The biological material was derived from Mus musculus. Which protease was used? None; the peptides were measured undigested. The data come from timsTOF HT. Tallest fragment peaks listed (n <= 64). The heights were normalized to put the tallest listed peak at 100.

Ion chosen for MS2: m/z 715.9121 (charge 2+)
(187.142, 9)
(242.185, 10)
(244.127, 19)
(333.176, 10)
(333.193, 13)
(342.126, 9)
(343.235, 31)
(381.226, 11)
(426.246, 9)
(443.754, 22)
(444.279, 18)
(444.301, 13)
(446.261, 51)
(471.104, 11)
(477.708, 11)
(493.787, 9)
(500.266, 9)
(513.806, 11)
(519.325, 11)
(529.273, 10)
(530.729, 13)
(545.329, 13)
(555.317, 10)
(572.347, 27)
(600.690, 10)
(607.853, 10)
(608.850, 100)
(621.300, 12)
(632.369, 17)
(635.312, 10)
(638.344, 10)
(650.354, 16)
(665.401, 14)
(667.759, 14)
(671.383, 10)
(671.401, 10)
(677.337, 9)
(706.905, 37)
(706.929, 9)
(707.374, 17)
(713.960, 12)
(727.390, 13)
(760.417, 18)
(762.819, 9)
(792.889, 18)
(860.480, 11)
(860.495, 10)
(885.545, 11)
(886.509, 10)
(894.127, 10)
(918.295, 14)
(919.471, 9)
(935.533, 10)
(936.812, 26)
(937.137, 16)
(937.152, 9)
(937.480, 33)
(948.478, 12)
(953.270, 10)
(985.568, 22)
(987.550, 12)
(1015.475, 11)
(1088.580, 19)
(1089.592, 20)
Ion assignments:
333.176: y3
446.261: y4
545.329: y5
632.369: y6
760.417: y7
987.550: y9
1088.580: y10
608.850: y11++
665.401: y12++
343.235: b3
444.279: b4
572.347: b5
671.401: b6
886.509: b8
443.754: b8++
985.568: b9
671.383: b12++
555.317: b5-NH3
187.142: a2
706.905: p-H2O++
242.185: internal LK
1089.592: y10 iso1
Putative IDs:
1) TLKTQVQSVIDKA [0.99]
Modified residues: none
Formula: C62H111N17O21
Share of listed intensity explained: 48%
Bonds covered: 11 of 12
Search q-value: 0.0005
Protein: Apolipoprotein A-I (Apoa1, Q00623)
Protein positions: 245-257
Order not shown by the fragments: D11-K12